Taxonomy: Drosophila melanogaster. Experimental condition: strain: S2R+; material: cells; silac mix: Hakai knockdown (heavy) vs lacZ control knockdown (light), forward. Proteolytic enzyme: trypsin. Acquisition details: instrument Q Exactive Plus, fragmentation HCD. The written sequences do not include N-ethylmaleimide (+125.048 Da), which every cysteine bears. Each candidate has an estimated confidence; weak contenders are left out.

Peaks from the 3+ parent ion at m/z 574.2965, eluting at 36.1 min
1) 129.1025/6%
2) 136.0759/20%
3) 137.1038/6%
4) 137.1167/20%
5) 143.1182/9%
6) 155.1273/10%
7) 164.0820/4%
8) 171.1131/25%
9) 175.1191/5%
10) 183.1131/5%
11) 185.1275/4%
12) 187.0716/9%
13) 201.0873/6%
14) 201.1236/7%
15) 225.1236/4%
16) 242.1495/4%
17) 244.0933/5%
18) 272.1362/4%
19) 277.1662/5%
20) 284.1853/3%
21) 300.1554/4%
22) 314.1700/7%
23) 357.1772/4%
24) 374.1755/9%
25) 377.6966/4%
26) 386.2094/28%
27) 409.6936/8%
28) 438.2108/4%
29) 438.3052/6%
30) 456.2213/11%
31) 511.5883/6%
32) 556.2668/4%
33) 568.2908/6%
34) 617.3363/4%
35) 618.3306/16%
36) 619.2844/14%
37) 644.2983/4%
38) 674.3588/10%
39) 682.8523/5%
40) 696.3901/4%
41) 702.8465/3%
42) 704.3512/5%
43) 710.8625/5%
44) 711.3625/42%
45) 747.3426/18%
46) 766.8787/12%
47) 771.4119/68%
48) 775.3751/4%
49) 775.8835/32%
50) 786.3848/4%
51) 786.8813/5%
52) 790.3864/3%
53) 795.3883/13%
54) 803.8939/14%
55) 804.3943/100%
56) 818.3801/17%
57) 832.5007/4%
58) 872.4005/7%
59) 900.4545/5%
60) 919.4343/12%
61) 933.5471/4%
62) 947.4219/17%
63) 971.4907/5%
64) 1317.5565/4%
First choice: LGEGEGNMTK[Label:13C(6)15N(2)]EEFK[Label:13C(6)15N(2)]K[Label:13C(6)15N(2)], near certain
Precursor mass error: +6.6 ppm
Share of listed intensity explained: 46%
Bond coverage: 10 of 14
Taxon: Drosophila melanogaster
Order not fixed by the main ion series: G6-M8, F13-K14
Interpreted peaks:
mz,ion
137.1167,y1-H2O
143.1182,a2
155.1273,y1
171.1131,b2
187.0716,internal GE
244.0933,internal GEG
284.1853,internal FK[Label:13C(6)15N(2)]
300.1554,b3
357.1772,b4
438.3052,y3
568.2908,prec-H2O+++
618.3306,y10++
682.8523,y11++
696.3901,y5
702.8465,y12-NH3++
711.3625,y12++
766.8787,y13-H2O++
775.8835,y13++
795.3883,y14-H2O++
804.3943,y14++
832.5007,y6
933.5471,y7